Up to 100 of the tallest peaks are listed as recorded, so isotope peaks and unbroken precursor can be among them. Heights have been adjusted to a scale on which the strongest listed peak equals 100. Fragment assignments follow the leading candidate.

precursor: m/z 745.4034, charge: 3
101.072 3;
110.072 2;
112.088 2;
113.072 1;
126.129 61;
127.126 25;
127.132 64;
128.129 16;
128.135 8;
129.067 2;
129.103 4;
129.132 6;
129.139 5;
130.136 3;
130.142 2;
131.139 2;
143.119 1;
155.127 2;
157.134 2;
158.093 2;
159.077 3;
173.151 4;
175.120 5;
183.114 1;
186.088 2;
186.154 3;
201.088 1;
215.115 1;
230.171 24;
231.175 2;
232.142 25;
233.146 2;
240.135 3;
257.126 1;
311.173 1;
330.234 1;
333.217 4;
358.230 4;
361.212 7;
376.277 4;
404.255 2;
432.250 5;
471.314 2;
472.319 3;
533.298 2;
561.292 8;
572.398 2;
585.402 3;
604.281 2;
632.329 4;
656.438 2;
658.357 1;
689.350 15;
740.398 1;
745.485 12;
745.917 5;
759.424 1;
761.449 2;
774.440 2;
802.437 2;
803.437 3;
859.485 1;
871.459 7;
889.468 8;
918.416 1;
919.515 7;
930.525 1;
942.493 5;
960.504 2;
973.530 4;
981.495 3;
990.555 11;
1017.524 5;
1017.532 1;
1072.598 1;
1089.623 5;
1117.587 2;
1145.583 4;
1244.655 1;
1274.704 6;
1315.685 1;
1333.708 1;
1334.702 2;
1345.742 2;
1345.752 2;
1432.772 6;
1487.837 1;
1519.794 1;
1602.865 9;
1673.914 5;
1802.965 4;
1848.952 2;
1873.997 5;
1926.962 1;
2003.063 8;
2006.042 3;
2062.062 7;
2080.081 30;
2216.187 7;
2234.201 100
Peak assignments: 175.120 -> y1 +R; 232.142 -> y2 +G; 761.449 -> y5 +GK[TMT6plex]D; 919.515 -> y7 +GT; 990.555 -> y8 +A; 1089.623 -> y9 +V; 1274.704 -> y11 +GQ; 1345.742 -> y12 +A; 1432.772 -> y13 +S; 1602.865 -> y15 +GL; 1673.914 -> y16 +A; 1802.965 -> y17 +E; 1873.997 -> y18 +A; 361.212 -> b1 +[TMT6plex]-M; 432.250 -> b2 +A; 561.292 -> b3 +E; 632.329 -> b4 +A; 689.350 -> b5 +G; 802.437 -> b6 +L; 889.468 -> b7 +S; 960.504 -> b8 +A; 1017.524 -> b9 +G; 1145.583 -> b10 +Q; 1244.655 -> b11 +V; 1315.685 -> b12 +A; 2003.063 -> b17; 158.093 -> y1-NH3; 215.115 -> y2-NH3; 973.530 -> y8-NH3; 1072.598 -> y9-NH3; 871.459 -> b7-H2O; 942.493 -> b8-H2O; 333.217 -> a1; 404.255 -> a2; 533.298 -> a3; 774.440 -> a6; 1117.587 -> a10; 2234.201 -> parent; 129.067 -> internal AG; 159.077 -> internal SA; 186.088 -> internal GQ; 201.088 -> internal AE; 257.126 -> internal AGQ; 101.072 -> imm. Q; 112.088 -> imm. R-NH3; 230.171 -> whole tag; 126.129 -> tag reporter; 127.126 -> tag reporter; 127.132 -> tag reporter; 128.129 -> tag reporter; 128.135 -> tag reporter; 129.132 -> tag reporter; 129.139 -> tag reporter; 130.136 -> tag reporter; 130.142 -> tag reporter; 131.139 -> tag reporter; 231.175 -> whole tag+i; 233.146 -> y2+i
Ranked matches:
- [TMT6plex]-MAEAGLSAGQVAGTGK[TMT6plex]DGR (99%)
Elemental formula: C87[13C]8H162N26[15N]2O31S; From protein: Dihydrolipoyllysine-residue succinyltransferase component of 2-oxoglutarate dehydrogenase complex (sucB, P52993); Location: 124-142; Organism: Cupriavidus necator

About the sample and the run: The specimen is from Cupriavidus necator H16. Sample conditions: strain: H16; material: cells. Protease: trypsin. The experiment used Q Exactive as its mass spectrometer. Note that fragments of known charge are reported as if singly charged.